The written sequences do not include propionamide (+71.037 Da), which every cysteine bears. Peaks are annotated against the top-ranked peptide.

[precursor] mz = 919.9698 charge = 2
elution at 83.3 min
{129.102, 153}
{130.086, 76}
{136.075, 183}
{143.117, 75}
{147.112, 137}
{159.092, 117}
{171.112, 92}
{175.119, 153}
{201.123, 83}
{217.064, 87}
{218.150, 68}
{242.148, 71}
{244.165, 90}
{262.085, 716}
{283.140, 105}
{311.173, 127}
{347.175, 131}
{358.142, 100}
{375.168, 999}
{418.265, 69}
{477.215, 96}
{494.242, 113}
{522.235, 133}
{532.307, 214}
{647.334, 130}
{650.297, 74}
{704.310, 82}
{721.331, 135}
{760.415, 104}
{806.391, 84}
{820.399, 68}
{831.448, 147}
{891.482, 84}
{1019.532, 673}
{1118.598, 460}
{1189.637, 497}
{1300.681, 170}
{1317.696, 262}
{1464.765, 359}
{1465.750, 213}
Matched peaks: 147.112: y1 +K | 218.150: y2 +A | 418.265: y4 +SL | 532.307: y5 +N | 647.334: y6 +D | 760.415: y7 +L | 831.448: y8 +A | 1019.532: y10 +TS | 1118.598: y11 +V | 1189.637: y12 +A | 1317.696: y13 +Q | 1464.765: y14 +F | 262.085: b2 +M(+15.99)N | 375.168: b3 +L | 522.235: b4 +F | 650.297: b5 +Q | 721.331: b6 +A | 820.399: b7 +V | 129.102: y1-H2O | 130.086: y1-NH3 | 201.123: y2-NH3 | 1300.681: y13-NH3 | 311.173: b3-CH4SO | 358.142: b3-NH3 | 704.310: b6-NH3 | 347.175: a3 | 494.242: a4 | 143.117: int(AV-CO) | 171.112: int(AV)
Shortlist:
#1 M(+15.99)NLFQAVTSALDNSLAK (0.99)
Modifications: oxidation on M1; Formula: C79H131N21O27S; Error: +0.4 ppm; Share of listed intensity explained: 83%; Bond coverage: 13 of 16; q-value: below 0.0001; Protein's organism: Bos taurus; Neutral mass: 1837.925 Da

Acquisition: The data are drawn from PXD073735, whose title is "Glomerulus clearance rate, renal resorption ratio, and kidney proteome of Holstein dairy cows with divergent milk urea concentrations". Source organism: Bos taurus. Conditions of this sample: strain: German Holstein; material: kidney cortex and medulla; medium: total mixed ration, 15% crude protein. enzyme=trypsin. Acquisition was done on Q Exactive HF.